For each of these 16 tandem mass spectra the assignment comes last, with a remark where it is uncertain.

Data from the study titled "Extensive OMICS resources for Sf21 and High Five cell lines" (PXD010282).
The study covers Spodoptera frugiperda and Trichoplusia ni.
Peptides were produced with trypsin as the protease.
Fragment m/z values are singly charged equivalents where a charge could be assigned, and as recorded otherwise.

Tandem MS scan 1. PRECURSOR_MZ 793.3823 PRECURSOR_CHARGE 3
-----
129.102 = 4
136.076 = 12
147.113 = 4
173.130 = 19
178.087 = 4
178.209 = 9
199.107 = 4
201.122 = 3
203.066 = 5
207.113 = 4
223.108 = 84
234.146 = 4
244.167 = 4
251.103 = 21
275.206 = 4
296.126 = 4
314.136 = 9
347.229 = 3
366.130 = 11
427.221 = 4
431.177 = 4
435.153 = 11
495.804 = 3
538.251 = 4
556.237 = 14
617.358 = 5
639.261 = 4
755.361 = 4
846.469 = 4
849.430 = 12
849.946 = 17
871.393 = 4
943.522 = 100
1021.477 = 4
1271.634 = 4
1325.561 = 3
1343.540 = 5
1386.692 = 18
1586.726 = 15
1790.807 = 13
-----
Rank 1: SYDSIDPTIDDNVPTQNDIKK (near certain)
Precursor mass error: -1.4 ppm; Share of listed intensity explained: 78%; Backbone bonds with an ion: 10 of 20; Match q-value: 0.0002; Protein: DnaJ homolog subfamily C member 2 (LOC113502036, A0A7E5WEU6); Precursor neutral mass: 2377.125 Da
Ions assigned: y1 147.11 | y2 275.21 | y5 617.36 | y7 846.47 | y8 943.52 | y11 1271.63 | y12 1386.69 | y15²⁺ 849.43 | b2 251.10 | b3 366.13 | y1-H2O 129.10 | b4-H2O 435.15 | a2 223.11 | int. SI-CO 173.13 | int. PT 199.11 | int. SI 201.12 | int. DS 203.07 | int. DPT-H2O 296.13 | int. DPT 314.14 | int. IDPT 427.22 | int. DSID 431.18 | int. PTQND 556.24 | Imm-Y 136.08

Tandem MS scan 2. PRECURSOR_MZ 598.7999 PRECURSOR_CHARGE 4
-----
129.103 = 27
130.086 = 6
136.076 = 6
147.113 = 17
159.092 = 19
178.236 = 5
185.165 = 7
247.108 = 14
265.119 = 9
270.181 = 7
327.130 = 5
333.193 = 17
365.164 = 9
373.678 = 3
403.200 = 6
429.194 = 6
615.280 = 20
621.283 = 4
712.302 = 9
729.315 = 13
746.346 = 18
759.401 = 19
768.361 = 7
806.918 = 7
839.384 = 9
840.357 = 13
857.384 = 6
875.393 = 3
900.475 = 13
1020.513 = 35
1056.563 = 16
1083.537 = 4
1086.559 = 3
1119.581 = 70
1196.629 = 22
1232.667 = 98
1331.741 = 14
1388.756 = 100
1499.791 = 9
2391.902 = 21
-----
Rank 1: EYKPDNQEGVIVTDRESVWK (very likely)
Precursor mass error: -0.1 ppm; Share of listed intensity explained: 75%; Backbone bonds with an ion: 8 of 19; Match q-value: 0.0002; Protein: Probable cytosolic iron-sulfur protein assembly protein Ciao1 (LOC113504425, A0A7E5WPA0); Precursor neutral mass: 2391.170 Da
Ions assigned: y1 147.11 | y2 333.19 | y8 1020.51 | y9 1119.58 | y10 1232.67 | y11 1331.74 | y12 1388.76 | y13²⁺ 759.40 | b7 875.39 | y1-H2O 129.10 | y1-NH3 130.09 | y13-H2O 1499.79 | b3-H2O 403.20 | b5-H2O 615.28 | b6-H2O 729.32 | b6-H2O²⁺ 365.16 | b7-H2O 857.38 | b7-H2O²⁺ 429.19 | a2 265.12 | int. GVI 270.18 | int. PDN 327.13 | Imm-Y 136.08 | Imm-W 159.09

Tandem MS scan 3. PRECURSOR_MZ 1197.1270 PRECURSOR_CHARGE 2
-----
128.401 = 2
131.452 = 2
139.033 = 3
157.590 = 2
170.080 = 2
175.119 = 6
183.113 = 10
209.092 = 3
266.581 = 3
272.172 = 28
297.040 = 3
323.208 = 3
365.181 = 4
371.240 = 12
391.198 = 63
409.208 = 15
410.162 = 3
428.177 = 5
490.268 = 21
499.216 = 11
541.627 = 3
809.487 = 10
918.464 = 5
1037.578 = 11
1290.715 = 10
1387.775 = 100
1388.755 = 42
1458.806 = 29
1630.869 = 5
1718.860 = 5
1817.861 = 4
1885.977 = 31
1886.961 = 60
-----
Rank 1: (pyro)-QPVTVPASGDAPPGVNNPLEVVPR (near certain)
Precursor mass error: +0.3 ppm; Share of listed intensity explained: 70%; Backbone bonds with an ion: 12 of 23; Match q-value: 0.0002; Precursor neutral mass: 2392.239 Da
Ions assigned: y1 175.12 | y2 272.17 | y3 371.24 | y7 809.49 | y9 1037.58 | y12 1290.72 | y13 1387.78 | y14 1458.81 | y16 1630.87 | y19 1885.98 | b2 209.09 | b4 409.21 | b4-H2O 391.20 | b5-H2O 490.27 | int. PASGD 428.18 | int. PASGDA 499.22

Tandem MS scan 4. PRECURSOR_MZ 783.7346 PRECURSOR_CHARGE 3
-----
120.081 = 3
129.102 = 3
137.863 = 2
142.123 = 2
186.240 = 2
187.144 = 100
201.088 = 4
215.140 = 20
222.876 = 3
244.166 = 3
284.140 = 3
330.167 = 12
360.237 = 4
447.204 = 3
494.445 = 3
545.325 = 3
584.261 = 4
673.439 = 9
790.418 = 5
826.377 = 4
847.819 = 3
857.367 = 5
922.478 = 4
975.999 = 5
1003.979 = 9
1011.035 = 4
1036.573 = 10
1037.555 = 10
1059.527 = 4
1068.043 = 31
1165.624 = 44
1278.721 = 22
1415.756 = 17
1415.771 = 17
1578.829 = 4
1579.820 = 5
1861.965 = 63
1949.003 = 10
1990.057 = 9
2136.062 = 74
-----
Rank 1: TIDASPWYHIESFETLVGRK (near certain)
Precursor mass error: +0.8 ppm; Share of listed intensity explained: 69%; Backbone bonds with an ion: 11 of 19; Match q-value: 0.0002; Precursor neutral mass: 2348.182 Da
Ions assigned: y3 360.24 | y6 673.44 | y9 1036.57 | y10 1165.62 | y11 1278.72 | y12 1415.77 | y13 1578.83 | y15 1861.97 | y16 1949.00 | y18²⁺ 1068.04 | b2 215.14 | b3 330.17 | y1-H2O 129.10 | y15-H2O²⁺ 922.48 | y18-NH3²⁺ 1059.53 | a2 187.14 | int. PW 284.14 | int. PWY 447.20 | int. PWYH 584.26 | Imm-F 120.08 | y13+i 1579.82

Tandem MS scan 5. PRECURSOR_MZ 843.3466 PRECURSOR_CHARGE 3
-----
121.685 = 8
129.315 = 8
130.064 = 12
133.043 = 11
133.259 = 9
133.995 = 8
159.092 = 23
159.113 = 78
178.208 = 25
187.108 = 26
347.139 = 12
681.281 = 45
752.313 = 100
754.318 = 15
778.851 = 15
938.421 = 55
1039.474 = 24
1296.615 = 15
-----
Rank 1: SVEC(cam)YDPEHDAWTSVASMGC(cam)AR (toss-up)
Precursor neutral mass: 2527.018 Da
Ions assigned: y6 681.28 | y7 752.31 | y9 938.42 | y10 1039.47 | b2 187.11 | a2 159.11 | int. ASMG 347.14 | Imm-C(cam) 133.04 | Imm-W 159.09

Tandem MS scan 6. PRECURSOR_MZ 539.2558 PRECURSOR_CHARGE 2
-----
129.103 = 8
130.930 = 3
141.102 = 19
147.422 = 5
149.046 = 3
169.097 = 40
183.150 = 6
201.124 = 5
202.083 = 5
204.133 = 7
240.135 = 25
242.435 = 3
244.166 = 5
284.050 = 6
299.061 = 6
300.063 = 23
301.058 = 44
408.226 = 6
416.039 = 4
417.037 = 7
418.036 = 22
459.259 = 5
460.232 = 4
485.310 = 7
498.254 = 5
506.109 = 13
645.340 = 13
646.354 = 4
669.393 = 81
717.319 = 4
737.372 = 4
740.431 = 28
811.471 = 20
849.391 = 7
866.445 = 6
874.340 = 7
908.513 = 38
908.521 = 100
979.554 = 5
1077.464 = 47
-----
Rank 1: EVGM(ox)WTNPK (very likely)
Precursor mass error: +0.9 ppm; Share of listed intensity explained: 7%; Backbone bonds with an ion: 4 of 8; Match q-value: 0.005; Protein: Uncharacterized protein LOC113500661 isoform X1 (LOC113500661, A0A7E5W9K7); Precursor neutral mass: 1076.497 Da
Ions assigned: y2 244.17 | y4 459.26 | y5 645.34 | y7 849.39 | y1-H2O 129.10 | a2 201.12

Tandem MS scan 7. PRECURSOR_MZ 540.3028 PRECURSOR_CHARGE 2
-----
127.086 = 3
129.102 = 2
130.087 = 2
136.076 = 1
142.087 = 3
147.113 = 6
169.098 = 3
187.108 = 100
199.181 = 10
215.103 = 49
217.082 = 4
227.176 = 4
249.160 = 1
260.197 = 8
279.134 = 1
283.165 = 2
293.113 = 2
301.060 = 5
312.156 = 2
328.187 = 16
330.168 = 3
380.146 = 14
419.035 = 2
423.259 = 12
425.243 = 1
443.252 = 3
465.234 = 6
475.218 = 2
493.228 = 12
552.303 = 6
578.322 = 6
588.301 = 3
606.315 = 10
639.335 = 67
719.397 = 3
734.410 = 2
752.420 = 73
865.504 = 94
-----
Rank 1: DVLLSEYIK (near certain)
Precursor mass error: +0.0 ppm; Share of listed intensity explained: 90%; Backbone bonds with an ion: 7 of 8; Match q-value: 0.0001; Protein: Mannose-6-phosphate isomerase (LOC113505855, A0A7E5WWG3); Precursor neutral mass: 1078.591 Da
Ions assigned: y1 147.11 | y2 260.20 | y3 423.26 | y4 552.30 | y5 639.34 | y6 752.42 | y7 865.50 | b2 215.10 | b3 328.19 | y1-H2O 129.10 | y1-NH3 130.09 | y6-H2O 734.41 | a2 187.11 | int. LL-CO 199.18 | int. SE 217.08 | int. LL 227.18 | int. EY 293.11 | int. LSE-H2O 312.16 | int. LSE 330.17 | int. SEY 380.15 | int. LLSE 443.25 | int. LSEY 493.23 | Imm-Y 136.08

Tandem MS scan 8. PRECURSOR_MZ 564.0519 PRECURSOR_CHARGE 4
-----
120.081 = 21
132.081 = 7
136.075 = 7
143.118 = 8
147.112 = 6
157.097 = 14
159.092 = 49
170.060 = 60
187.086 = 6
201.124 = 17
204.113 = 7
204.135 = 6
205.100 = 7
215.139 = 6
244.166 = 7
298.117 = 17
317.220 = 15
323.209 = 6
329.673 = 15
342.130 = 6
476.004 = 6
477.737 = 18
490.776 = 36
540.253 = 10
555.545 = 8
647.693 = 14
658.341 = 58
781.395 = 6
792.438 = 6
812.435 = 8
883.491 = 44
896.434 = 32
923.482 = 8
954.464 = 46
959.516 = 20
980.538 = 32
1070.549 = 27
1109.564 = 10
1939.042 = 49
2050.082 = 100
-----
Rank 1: WQTVVRPQMFPPKPEDLGK (very likely)
Precursor mass error: +0.4 ppm; Share of listed intensity explained: 59%; Backbone bonds with an ion: 7 of 18; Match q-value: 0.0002; Protein: tRNA (cytosine(34)-C(5))-methyltransferase (LOC113494141, A0A7E5VIP3); Precursor neutral mass: 2252.178 Da
Ions assigned: y1 147.11 | y2 204.14 | y3 317.22 | y6 658.34 | y6²⁺ 329.67 | y8 883.49 | y9 980.54 | y9²⁺ 490.78 | y17 1939.04 | b17 2050.08 | b2-NH3 298.12 | b9-NH3 1109.56 | int. TV 201.12 | int. PPK 323.21 | int. PED 342.13 | Imm-F 120.08 | Imm-W 159.09

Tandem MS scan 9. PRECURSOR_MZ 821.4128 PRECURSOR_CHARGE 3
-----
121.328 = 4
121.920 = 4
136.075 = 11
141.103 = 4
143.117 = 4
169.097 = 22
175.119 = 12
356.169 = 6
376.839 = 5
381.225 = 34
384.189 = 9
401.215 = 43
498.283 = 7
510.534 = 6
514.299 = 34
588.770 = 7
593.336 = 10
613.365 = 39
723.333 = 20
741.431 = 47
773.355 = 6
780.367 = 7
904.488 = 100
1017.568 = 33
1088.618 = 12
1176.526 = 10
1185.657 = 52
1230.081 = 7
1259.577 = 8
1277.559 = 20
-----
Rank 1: KKVESDMEGGDTPALYQVLPER (very likely)
Precursor mass error: +0.3 ppm; Share of listed intensity explained: 85%; Backbone bonds with an ion: 10 of 21; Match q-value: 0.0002; Precursor neutral mass: 2461.217 Da
Ions assigned: y1 175.12 | y3 401.22 | y4 514.30 | y5 613.37 | y6 741.43 | y7 904.49 | y8 1017.57 | y9 1088.62 | y10 1185.66 | y10²⁺ 593.34 | b11 1176.53 | b11²⁺ 588.77 | b12 1277.56 | b14²⁺ 723.33 | y3-NH3 384.19 | b12-H2O 1259.58 | int. PA-CO 141.10 | int. PA 169.10 | Imm-Y 136.08

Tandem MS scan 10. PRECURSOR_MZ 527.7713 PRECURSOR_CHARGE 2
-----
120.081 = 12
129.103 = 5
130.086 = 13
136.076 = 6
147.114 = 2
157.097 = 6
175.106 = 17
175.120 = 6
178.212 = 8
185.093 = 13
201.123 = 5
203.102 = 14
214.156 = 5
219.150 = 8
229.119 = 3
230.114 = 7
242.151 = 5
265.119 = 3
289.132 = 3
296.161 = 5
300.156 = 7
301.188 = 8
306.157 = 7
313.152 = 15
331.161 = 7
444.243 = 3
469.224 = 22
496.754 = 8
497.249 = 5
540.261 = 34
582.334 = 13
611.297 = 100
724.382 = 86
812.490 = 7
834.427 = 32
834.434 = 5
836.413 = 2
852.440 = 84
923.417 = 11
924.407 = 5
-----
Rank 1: TTQLAAYMR (near certain)
Precursor mass error: +0.3 ppm; Share of listed intensity explained: 71%; Backbone bonds with an ion: 7 of 8; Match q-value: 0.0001; Protein: Probable 28S rRNA (Cytosine-C(5))-methyltransferase (LOC113504472, A0A7E5WP81); Precursor neutral mass: 1053.528 Da
Ions assigned: y1 175.12 | y2 306.16 | y3 469.22 | y4 540.26 | y5 611.30 | y6 724.38 | y7 852.44 | b2 203.10 | b3 331.16 | b4 444.24 | y2-NH3 289.13 | b2-H2O 185.09 | b3-H2O 313.15 | a2 175.11 | int. QL-CO 214.16 | int. TQ 230.11 | int. QL 242.15 | Imm-Y 136.08

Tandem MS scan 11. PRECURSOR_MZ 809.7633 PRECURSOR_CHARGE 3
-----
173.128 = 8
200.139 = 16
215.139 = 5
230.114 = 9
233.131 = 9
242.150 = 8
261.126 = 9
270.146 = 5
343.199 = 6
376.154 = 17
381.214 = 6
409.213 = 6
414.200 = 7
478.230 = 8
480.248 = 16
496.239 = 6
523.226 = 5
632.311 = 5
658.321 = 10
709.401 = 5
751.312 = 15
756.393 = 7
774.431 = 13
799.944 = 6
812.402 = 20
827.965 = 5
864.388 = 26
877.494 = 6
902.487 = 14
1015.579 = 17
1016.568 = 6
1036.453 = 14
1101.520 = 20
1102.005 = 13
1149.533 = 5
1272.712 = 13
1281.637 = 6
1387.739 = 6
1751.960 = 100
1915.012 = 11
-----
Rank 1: QPTVSYPGPLDSGLLQEELQKK (very likely)
Precursor mass error: -0.5 ppm; Share of listed intensity explained: 47%; Backbone bonds with an ion: 8 of 21; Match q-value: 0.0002; Protein: Protein phosphatase 1 regulatory subunit 21 (LOC113498665, A0A7E5W1R5); Precursor neutral mass: 2426.268 Da
Ions assigned: y6 774.43 | y7 902.49 | y8 1015.58 | y11 1272.71 | y12 1387.74 | y15²⁺ 827.97 | y16 1751.96 | y17 1915.01 | b4-NH3 409.21 | b5-NH3 496.24 | b6-H2O 658.32 | b8-H2O 812.40 | int. LQ 242.15

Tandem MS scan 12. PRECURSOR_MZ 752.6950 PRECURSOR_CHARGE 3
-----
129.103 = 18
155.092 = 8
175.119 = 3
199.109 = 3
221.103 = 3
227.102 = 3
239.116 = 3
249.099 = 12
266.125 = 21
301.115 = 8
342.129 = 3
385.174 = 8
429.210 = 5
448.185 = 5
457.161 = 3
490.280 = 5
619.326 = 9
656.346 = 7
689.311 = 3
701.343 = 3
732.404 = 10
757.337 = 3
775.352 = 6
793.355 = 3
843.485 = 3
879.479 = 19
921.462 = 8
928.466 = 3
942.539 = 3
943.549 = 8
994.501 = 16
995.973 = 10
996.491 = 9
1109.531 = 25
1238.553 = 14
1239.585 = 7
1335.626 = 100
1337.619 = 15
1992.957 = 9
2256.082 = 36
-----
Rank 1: HQHTTSTKPEDDFLEMIAR (near certain)
Precursor mass error: -0.4 ppm; Share of listed intensity explained: 73%; Backbone bonds with an ion: 11 of 18; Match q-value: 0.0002; Protein: G-protein-signaling modulator 2 (LOC113504072, A0A7E5WP89); Precursor neutral mass: 2255.063 Da
Ions assigned: y1 175.12 | y4 490.28 | y5 619.33 | y6 732.40 | y7 879.48 | y8 994.50 | y9 1109.53 | y10 1238.55 | y11 1335.63 | y17²⁺ 995.97 | b2 266.13 | b7 793.36 | b8 921.46 | b12²⁺ 689.31 | b2-NH3 249.10 | b3-H2O 385.17 | b7-H2O 775.35 | precursor 2256.08 | int. PE-CO 199.11 | int. HT-H2O 221.10 | int. PE 227.10 | int. HT 239.12 | int. PED 342.13

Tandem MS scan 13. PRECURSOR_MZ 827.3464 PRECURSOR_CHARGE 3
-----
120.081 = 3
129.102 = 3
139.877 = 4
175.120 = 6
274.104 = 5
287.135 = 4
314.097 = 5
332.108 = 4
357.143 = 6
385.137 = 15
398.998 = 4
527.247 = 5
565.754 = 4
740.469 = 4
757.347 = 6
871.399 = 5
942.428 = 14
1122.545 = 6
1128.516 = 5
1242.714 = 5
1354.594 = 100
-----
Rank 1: ESDAMFSADTAPEWANGEVC(cam)HR (very likely)
Precursor mass error: +0.2 ppm; Share of listed intensity explained: 78%; Backbone bonds with an ion: 7 of 21; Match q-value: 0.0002; Protein: Hepatocyte growth factor-regulated tyrosine kinase substrate (LOC113491902, A0A7E5V9G4); Precursor neutral mass: 2479.017 Da
Ions assigned: y1 175.12 | y6 757.35 | y7 871.40 | y8 942.43 | y9 1128.52 | y11 1354.59 | b3 332.11 | b3-H2O 314.10 | b4-H2O 385.14 | int. SDA 274.10 | Imm-F 120.08

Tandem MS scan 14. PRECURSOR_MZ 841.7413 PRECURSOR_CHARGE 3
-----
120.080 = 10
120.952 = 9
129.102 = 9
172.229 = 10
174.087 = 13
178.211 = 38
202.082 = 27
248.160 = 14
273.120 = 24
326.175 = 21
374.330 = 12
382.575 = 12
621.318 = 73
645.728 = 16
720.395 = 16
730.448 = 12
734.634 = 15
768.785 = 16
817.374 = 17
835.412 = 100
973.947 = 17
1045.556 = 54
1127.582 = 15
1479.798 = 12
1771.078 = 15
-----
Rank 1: NSAEFLDKIDTEDPIDVSTANTK (very likely)
Precursor mass error: -0.1 ppm; Share of listed intensity explained: 59%; Backbone bonds with an ion: 7 of 22; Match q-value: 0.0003; Precursor neutral mass: 2522.202 Da
Ions assigned: y2 248.16 | y6 621.32 | y7 720.40 | y8 835.41 | y10 1045.56 | b2 202.08 | b3 273.12 | y1-H2O 129.10 | a2 174.09 | Imm-F 120.08

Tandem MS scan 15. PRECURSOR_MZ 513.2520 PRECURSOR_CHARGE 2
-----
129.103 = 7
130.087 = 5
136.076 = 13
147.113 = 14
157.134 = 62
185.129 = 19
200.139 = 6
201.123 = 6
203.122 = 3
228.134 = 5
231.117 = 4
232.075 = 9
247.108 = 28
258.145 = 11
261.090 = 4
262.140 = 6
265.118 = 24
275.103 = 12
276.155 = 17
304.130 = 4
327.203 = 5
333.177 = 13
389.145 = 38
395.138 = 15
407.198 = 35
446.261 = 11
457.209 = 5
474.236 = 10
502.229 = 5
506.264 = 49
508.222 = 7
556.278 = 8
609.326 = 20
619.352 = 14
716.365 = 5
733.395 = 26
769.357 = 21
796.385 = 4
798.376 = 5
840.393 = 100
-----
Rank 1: EYNIVMEK (near certain)
Precursor mass error: -0.5 ppm; Share of listed intensity explained: 46%; Backbone bonds with an ion: 6 of 7; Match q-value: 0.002; Protein: Golgin subfamily A member 4-like isoform X1 (LOC113492689, A0A7E5VCV9); Precursor neutral mass: 1024.489 Da
Ions assigned: y1 147.11 | y2 276.16 | y3 407.20 | y4 506.26 | y5 619.35 | y6 733.40 | y1-H2O 129.10 | y1-NH3 130.09 | y2-H2O 258.15 | y6-NH3 716.37 | b2-H2O 275.10 | b3-H2O 389.15 | b4-H2O 502.23 | a2 265.12 | int. NI-CO 200.14 | int. VM-CO 203.12 | int. NI 228.13 | int. VM 231.12 | int. ME 261.09 | int. NIV 327.20 | Imm-Y 136.08

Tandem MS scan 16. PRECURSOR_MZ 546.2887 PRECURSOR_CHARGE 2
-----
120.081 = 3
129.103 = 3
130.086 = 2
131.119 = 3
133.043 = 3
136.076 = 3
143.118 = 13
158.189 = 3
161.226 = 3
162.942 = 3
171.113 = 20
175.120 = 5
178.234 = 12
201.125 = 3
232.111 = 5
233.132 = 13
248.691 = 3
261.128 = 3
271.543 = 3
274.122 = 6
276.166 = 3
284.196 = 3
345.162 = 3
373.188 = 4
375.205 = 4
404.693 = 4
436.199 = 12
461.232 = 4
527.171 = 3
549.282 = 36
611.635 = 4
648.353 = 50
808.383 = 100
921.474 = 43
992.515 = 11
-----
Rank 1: VAIC(cam)VLC(cam)TR (near certain)
Precursor mass error: +0.1 ppm; Share of listed intensity explained: 80%; Backbone bonds with an ion: 8 of 8; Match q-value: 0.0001; Precursor neutral mass: 1090.563 Da
Ions assigned: y1 175.12 | y2 276.17 | y3 436.20 | y4 549.28 | y5 648.35 | y6 808.38 | y6²⁺ 404.69 | y7 921.47 | y7²⁺ 461.23 | y8 992.52 | b2 171.11 | b3 284.20 | a2 143.12 | int. IC(cam) 274.12 | int. AIC(cam) 345.16 | Imm-C(cam) 133.04